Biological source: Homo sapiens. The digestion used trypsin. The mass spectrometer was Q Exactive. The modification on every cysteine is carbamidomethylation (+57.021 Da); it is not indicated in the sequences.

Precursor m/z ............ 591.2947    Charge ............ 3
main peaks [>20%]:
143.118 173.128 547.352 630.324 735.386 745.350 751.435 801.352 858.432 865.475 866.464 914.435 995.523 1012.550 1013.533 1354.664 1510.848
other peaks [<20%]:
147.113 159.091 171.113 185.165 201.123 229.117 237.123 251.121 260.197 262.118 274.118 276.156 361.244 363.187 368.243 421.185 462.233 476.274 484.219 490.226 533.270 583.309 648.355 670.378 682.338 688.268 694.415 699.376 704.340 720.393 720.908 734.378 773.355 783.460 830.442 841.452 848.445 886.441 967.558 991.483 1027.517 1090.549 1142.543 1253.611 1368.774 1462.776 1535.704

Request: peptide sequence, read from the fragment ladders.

The precursor, m/z 591.2947 with charge state 3+, has neutral mass 1770.862 Da.

The y series goes from the C-terminus, and its starting value is water plus a proton (19.018):
y1 147.113: +128.095 = K
y2 276.156: +129.043 = E
y3 462.233: +186.077 = W
y4 533.270: +71.037 = A
y5 630.324: +97.054 = P
y6 745.350: +115.026 = D
y7 858.432: +113.082 = L/I
The gap from the last y ion to the whole peptide (MH+) is 913.44, which corresponds to an unresolved gap

In the b series, reading runs from the N-terminus and begins at a proton (1.007):
b(n) 688.268: +687.261 = an unresolved gap
b(n) 801.352: +113.084 = L/I
b(n) 914.435: +113.083 = L/I
b(n) 1027.517: +113.082 = L/I
b(n) 1142.543: +115.026 = D

From these steps alone: (687.261 Da)LLLDPAWEK. Any L could be I.

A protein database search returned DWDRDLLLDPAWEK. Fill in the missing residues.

687.261 = DWDRD (calculated 687.261)
The whole peptide comes to 1770.858 Da, against 1770.862 measured.

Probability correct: 0.99
Peak identities:
  147.113 y1
  159.091 immonium W
  274.118 a2
  276.156 y2
  462.233 y3
  484.219 PAWE internal
  533.270 y4
  630.324 y5
  688.268 b5
  745.350 y6
  773.355 a6
  801.352 b6
  858.432 y7
  886.441 a7
  914.435 b7
  1027.517 b8
  1142.543 b9